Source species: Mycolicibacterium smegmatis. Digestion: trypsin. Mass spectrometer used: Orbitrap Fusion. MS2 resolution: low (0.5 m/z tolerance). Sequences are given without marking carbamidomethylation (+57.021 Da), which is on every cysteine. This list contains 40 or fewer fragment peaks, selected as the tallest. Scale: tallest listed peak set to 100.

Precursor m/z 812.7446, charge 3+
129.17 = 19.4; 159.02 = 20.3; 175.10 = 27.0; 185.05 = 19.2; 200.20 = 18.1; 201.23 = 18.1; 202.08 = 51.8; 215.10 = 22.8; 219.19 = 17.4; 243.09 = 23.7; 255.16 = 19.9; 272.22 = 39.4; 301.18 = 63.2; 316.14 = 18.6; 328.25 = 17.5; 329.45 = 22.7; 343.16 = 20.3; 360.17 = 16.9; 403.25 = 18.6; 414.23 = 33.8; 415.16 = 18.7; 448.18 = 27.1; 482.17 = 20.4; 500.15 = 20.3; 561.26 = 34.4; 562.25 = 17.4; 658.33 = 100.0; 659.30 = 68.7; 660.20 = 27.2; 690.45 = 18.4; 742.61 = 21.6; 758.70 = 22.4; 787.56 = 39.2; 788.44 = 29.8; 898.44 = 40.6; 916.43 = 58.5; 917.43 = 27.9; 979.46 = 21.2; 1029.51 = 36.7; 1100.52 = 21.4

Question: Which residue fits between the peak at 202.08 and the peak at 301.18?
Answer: Gap: 99.10 | Match: valine (V) | Residue mass: 99.07

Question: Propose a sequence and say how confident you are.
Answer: SNVFLVFNSVDNALEEPFAAPR
Reliability: firm, 99%
Other contenders: nothing close

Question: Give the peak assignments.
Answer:
y1: 175.10
b2-NH3: 185.05
b2: 202.08
y2-NH3: 255.16
y2: 272.22
b3: 301.18
y3: 343.16
y4: 414.23
b4: 448.18
y5 or b5: 561.26
y6: 658.33
y14 2+: 758.70
y7: 787.56
y8-H2O: 898.44
y8: 916.43
y8 isotope: 917.43
y9: 1029.51
y10: 1100.52

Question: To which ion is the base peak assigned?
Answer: The ion observed at m/z 658.33 is y6. It represents the last 6 residues (PFAAPR), charge 1+.

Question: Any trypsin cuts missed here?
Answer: The peptide contains none.

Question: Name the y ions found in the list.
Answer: y1, y2, y3, y4, y6, y7, y8, y9, y10 and y14.